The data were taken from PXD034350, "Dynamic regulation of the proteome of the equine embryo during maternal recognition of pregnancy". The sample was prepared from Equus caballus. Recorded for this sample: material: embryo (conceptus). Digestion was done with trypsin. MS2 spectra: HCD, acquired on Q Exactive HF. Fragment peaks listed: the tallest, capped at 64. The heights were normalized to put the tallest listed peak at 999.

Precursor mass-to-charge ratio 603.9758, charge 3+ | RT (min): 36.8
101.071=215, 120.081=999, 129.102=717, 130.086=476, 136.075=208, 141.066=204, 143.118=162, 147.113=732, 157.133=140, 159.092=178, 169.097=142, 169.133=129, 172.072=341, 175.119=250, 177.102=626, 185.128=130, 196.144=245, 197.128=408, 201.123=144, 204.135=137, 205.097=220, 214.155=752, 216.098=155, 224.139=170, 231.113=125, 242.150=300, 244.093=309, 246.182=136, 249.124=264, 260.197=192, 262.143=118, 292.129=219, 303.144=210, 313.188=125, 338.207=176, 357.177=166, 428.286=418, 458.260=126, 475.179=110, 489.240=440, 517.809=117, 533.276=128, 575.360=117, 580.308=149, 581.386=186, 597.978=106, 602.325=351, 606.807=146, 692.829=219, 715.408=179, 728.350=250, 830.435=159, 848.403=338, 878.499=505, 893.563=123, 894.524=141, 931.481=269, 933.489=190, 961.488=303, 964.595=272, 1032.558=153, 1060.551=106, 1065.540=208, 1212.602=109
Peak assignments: 101.07 is a1 | 120.08 is immonium F | 129.10 is y1-H2O | 130.09 is y1-NH3 | 147.11 is y1 | 214.16 is a2 | 224.14 is b2-H2O | 242.15 is b2 | 260.20 is y2 | 338.21 is b3-NH3 | 357.18 is int LAD[Carbamidomethyl] | 428.29 is y4 | 533.28 is y9^2 | 575.36 is y5 | 580.31 is b5-H2O | 597.98 is p-H2O^3 | 606.81 is y10^2 | 692.83 is y11^2 | 728.35 is y12^2 | 961.49 is y8-NH3 | 1065.54 is y9 | 1212.60 is y10
Top hit: QLLAD[Carbamidomethyl]FSC[Carbamidomethyl]DKFPAIK
Match probability: 0.90
Molecular formula: C82H128N20O24S | Intensity explained: 44% | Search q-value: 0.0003 | From protein: protein-glutamine gamma-glutamyltransferase (TGM3, F6YMM5) | Residues: 671-685 | Species: Equus caballus | Measured neutral mass: 1808.906 Da | Order not fixed by the main ion series: Q1-L2, S7-K10, P12-A13